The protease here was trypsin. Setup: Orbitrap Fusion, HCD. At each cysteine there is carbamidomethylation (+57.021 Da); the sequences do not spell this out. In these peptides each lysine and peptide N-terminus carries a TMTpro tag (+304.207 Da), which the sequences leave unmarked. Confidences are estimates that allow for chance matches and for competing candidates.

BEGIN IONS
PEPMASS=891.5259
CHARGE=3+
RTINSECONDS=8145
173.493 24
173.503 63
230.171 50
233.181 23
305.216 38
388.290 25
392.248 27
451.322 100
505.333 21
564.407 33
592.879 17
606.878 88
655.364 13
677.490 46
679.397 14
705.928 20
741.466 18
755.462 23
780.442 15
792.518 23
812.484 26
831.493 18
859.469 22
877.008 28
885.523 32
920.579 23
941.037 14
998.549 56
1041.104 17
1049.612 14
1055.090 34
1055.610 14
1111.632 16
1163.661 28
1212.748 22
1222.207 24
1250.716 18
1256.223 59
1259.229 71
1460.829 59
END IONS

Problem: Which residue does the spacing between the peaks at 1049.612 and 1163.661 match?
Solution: A difference of 114.049 is observed; it matches asparagine (N), residue mass 114.043.

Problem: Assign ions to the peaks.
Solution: 451.322 y1 +K, 564.407 y2 +L, 677.490 y3 +L, 792.518 y4 +D, 920.579 y5 +Q, 1049.612 y6 +E, 1163.661 y7 +N, 1460.829 y10 +PTV, 1041.104 y13++ +STK, 392.248 b1 +S, 505.333 b2 +L, 679.397 b4 +SS, 780.442 b5 +T, 1212.748 b6 +K, 606.878 b6++, 705.928 b8++ +PT, 755.462 b9++ +V, 812.484 b10++ +N, 877.008 b11++ +E, 941.037 b12++ +Q, 998.549 b13++ +D, 1055.090 b14++ +L, 1111.632 b15++ +L, 885.523 p-H2O+++, 305.216 cleaved tag

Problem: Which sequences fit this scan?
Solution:
* SLSSTKPTVNEQDLLK, confident, 99%

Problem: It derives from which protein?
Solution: Vacuolar protein sorting-associated protein 4B (Vps4b, P46467), residues 417 to 432.